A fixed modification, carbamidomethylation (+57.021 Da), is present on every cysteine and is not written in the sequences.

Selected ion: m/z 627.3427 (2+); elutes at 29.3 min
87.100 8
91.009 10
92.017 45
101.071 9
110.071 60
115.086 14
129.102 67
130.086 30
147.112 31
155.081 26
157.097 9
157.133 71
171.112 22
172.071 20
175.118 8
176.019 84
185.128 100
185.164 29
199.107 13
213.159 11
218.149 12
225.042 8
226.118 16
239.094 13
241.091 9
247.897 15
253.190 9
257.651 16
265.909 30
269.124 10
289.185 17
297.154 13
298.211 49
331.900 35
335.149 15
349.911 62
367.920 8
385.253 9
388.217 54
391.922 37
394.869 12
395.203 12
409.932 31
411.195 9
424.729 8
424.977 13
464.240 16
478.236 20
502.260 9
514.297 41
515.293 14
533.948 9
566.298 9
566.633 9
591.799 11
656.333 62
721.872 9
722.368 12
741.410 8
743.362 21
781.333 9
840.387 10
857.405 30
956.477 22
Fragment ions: [(129.10, "y1-H2O"), (130.09, "y1-NH3"), (147.11, "y1"), (157.13, "a2"), (185.13, "b2"), (269.12, "internal PGN"), (298.21, "b3"), (388.22, "y4"), (502.26, "y5"), (656.33, "y7"), (743.36, "y8"), (840.39, "y9-NH3"), (857.41, "y9"), (956.48, "y10")]
Leading candidate: AIIVNSPGNPSGK, firm
Formula: C54H92N16O18 | Share of listed intensity explained: 38% | Bond coverage: 8 of 12 | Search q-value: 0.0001 | Protein's organism: Nitrospira moscoviensis | Order not fixed by the main ion series: A1-I2, P7-G8, P10-G12

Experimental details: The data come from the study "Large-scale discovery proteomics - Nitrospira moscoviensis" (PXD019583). The biological material was derived from Nitrospira moscoviensis. Recorded for this sample: run type: fraction series; strain: M-1; genome: NZ_CP011801.1; material: cells; medium: NOB mineral salts medium with nitrite; setting: membrane bioreactor, steady state; extract: soluble protein fraction, high pH reversed-phase fractionated; fraction: high pH fraction 4. The enzyme used for digestion was trypsin. The instrument used was Q Exactive.